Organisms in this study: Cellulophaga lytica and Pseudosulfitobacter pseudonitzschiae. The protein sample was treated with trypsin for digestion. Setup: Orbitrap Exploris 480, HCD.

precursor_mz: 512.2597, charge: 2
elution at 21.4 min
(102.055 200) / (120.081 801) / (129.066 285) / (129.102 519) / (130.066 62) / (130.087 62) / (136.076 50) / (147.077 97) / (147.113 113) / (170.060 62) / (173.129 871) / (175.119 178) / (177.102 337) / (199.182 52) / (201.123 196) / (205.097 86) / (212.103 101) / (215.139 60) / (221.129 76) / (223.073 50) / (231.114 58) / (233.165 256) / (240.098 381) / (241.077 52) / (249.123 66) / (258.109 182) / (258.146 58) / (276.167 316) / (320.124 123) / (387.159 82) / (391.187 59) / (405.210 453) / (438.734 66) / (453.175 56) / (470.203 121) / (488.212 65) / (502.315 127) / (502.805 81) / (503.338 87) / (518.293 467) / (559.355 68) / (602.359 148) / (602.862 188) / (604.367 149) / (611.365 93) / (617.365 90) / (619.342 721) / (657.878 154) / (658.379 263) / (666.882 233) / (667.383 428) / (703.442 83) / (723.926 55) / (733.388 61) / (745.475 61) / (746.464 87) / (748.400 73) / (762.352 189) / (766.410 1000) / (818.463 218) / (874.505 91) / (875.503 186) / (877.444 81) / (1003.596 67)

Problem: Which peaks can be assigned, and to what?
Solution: {"102.055": "a_1", "120.081": "F immonium", "175.119": "y_1", "215.139": "int TI", "221.129": "int FT-CO", "231.114": "int FT-H2O", "240.098": "b_2-H2O", "249.123": "int FT", "258.109": "b_2", "276.167": "y_2", "405.210": "y_3", "438.734": "y_7-H2O(2+)", "488.212": "b_4-H2O", "518.293": "y_4", "619.342": "y_5", "748.400": "y_6-H2O", "766.410": "y_6", "877.444": "y_7-NH3"}

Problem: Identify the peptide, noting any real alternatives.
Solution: {"EQFTIETR": "99%"}

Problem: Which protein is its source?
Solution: 3,4-dihydroxy-2-butanone 4-phosphate synthase (ribB, F0RDB2, Cellulophaga lytica), residues 215 to 222.

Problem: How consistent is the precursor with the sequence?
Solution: Theoretical m/z 512.2589; mass error +1.5 ppm.

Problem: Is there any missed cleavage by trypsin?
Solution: No.

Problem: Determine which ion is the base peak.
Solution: That peak, m/z 766.410, is y_6: the last 6 residues (FTIETR), charge 1+.